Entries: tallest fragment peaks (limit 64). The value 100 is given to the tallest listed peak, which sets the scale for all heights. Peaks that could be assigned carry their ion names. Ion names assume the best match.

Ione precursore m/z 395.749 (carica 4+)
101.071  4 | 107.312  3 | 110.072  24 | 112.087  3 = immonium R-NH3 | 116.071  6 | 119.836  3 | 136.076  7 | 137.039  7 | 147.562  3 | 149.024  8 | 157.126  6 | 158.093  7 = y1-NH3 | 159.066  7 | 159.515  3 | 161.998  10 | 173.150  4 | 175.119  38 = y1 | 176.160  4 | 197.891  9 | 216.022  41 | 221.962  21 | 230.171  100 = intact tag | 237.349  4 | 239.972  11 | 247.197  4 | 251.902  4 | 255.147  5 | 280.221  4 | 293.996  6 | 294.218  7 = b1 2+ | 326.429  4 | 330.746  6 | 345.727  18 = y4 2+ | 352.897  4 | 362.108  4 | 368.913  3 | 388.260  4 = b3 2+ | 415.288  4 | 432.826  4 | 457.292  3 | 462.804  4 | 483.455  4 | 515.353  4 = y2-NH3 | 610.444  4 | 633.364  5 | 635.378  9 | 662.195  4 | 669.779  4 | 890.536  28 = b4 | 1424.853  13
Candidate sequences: {"(+229.16)-K(+229.16)TSDASK(+229.16)R": "probable, 95%"}
Protein match: Lysine-specific demethylase 3B (KDM3B, Q7LBC6)

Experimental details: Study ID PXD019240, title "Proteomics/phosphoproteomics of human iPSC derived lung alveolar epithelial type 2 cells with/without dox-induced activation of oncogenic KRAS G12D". The sample is from Homo sapiens. Human iPSC-derived alveolar epithelial type 2 cells (iAEC2s) engineered with a doxycycline-inducible oncogenic KRAS G12D cassette were used to model the earliest events of lung adenocarcinoma initiation. Dox-exposed and vehicle-exposed cells were compared by TMT-labelled deep proteomics and phosphoproteomics; all eight samples were pooled in one TMT set, so every run holds both conditions. Recorded for this sample: strain: iPSC line with NKX2-1 GFP and SFTPC tdTomato reporters; material: iPSC-derived alveolar epithelial type 2 cells; genotype: doxycycline-inducible KRAS G12D in AAVS1; extract: whole proteome; tmt mix: doxycycline vs vehicle. Peptides were produced with trypsin as the protease. The instrument was Q Exactive HF-X. These are deconvoluted peaks, so an ion of higher charge, the precursor included, can appear at its 1+ m/z.